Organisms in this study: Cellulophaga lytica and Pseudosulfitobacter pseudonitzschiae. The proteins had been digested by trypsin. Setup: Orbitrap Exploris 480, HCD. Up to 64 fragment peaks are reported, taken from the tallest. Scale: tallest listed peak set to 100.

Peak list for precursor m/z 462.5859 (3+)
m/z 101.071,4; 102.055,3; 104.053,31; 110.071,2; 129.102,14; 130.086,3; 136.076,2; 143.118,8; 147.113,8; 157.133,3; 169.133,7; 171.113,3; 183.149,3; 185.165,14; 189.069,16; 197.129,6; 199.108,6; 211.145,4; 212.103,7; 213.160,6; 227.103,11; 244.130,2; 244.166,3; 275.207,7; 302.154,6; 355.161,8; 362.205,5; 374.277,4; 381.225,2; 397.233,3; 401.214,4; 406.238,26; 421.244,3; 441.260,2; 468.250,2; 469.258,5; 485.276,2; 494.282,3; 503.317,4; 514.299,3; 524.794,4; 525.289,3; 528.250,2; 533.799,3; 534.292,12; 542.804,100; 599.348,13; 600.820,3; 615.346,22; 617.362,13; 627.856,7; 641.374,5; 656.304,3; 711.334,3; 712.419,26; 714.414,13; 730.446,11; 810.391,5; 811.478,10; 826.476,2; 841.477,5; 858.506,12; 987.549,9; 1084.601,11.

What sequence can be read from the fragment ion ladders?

Precursor at m/z 462.5859 and 3+, hence neutral mass 1384.736 Da.

The y series goes from the C-terminus, and its starting value is water plus a proton (19.018):
y1 147.113: +128.095 = K
y2 275.207: +128.094 = K
y3 374.277: +99.070 = V
y4 503.317: +129.040 = E
y5 617.362: +114.045 = N
y6 730.446: +113.084 = L/I
y7 858.506: +128.060 = Q
y8 987.549: +129.043 = E
y9 1084.601: +97.052 = P
From the final y ion to the full peptide (MH+): 301.14 = an unresolved gap

b-ion ladder, read starting at the N-terminus, from a single proton (1.007):
b2 189.069: +188.062 = a gap consistent with G + M, or S + T
b3 302.154: +113.085 = L/I
b5 528.250: +226.096 = a gap consistent with E + P
b6 656.304: +128.054 = Q

Putting the steps together: {188.062}LPEQLNEVKK. This is not a full sequence. Each L may be isoleucine.

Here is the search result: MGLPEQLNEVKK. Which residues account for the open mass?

188.062 = MG (calculated 188.062)
The peptide's calculated mass is 1384.738 Da.

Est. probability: 99%
Assigned peaks: Q immonium at 101.07, E immonium at 102.06, M immonium at 104.05, y1-18 at 129.10, y1-17 at 130.09, internal-GL-28 at 143.12, y1 at 147.11, internal-GL at 171.11, internal-LP-28 at 183.15, b2 at 189.07, internal-PE-28 at 199.11, internal-LP at 211.15, internal-PE at 227.10, y2 at 275.21, b3 at 302.15, internal-PEQ at 355.16, y9^3 at 362.21, y3 at 374.28, y7-17^2 at 421.24, y8-18^2 at 485.28, y8^2 at 494.28, y4 at 503.32, b5 at 528.25, y9-18^2 at 533.80, y9-17^2 at 534.29, y9^2 at 542.80, y10^2 at 599.35, y5 at 617.36, y11^2 at 627.86, b6 at 656.30, internal-PEQLNE at 711.33, y6 at 730.45, y7-17 at 841.48, y7 at 858.51, y8 at 987.55, y9 at 1084.60